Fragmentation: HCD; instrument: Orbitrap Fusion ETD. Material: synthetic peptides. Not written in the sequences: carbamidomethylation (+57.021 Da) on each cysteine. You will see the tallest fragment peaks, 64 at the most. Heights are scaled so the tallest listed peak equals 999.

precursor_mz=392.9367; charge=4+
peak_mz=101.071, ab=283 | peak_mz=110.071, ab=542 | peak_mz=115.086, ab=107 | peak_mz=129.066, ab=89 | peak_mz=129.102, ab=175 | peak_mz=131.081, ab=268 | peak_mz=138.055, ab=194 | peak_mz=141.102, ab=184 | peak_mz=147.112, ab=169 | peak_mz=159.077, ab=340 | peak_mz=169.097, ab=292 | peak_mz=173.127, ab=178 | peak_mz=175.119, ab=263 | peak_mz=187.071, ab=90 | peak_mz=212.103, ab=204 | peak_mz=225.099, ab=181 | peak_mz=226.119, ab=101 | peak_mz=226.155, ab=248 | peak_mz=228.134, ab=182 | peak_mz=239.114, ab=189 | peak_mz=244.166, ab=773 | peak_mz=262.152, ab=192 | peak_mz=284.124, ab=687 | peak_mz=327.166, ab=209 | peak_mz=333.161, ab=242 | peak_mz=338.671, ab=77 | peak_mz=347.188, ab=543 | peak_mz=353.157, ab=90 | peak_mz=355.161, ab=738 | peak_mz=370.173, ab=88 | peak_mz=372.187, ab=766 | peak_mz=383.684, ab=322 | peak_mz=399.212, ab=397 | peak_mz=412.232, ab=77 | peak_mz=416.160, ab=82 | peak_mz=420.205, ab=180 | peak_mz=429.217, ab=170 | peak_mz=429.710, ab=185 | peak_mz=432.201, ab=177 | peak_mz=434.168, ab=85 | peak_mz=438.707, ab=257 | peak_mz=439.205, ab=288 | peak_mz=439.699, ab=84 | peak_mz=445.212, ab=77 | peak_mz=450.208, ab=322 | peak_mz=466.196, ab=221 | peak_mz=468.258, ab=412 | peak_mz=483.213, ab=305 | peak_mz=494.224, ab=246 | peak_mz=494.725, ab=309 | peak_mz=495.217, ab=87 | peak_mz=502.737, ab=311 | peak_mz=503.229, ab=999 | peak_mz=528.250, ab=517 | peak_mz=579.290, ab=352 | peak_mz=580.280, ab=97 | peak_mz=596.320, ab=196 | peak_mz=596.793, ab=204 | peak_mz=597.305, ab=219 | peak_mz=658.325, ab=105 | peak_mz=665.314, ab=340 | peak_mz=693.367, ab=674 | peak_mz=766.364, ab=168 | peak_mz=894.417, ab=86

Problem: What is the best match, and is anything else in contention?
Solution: ASAM[Oxidation]GLQQTHEHSR (prob. 0.99)

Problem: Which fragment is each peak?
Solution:
101.071 immonium Q
110.071 immonium H
131.081 a2
159.077 b2
175.119 y1
212.103 b3-H2O
262.152 y2
333.161 y5²⁺
370.173 b5-CH4SO
383.684 y6²⁺
399.212 y3
416.160 b5-H2O
434.168 b5
438.707 y7-H2O²⁺
439.205 y7-NH3²⁺
502.737 y8-H2O²⁺
503.229 y8-NH3²⁺
528.250 y4
596.793 y10²⁺
597.305 y10²⁺ M+1
665.314 y5
766.364 y6
894.417 y7

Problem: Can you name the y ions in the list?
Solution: y1, y2, y3, y4, y5, y6, y7 and y10.

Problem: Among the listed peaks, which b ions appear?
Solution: b2 and b5.

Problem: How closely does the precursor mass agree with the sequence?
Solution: Calculation gives m/z 392.9363, hence an error of +1.0 ppm.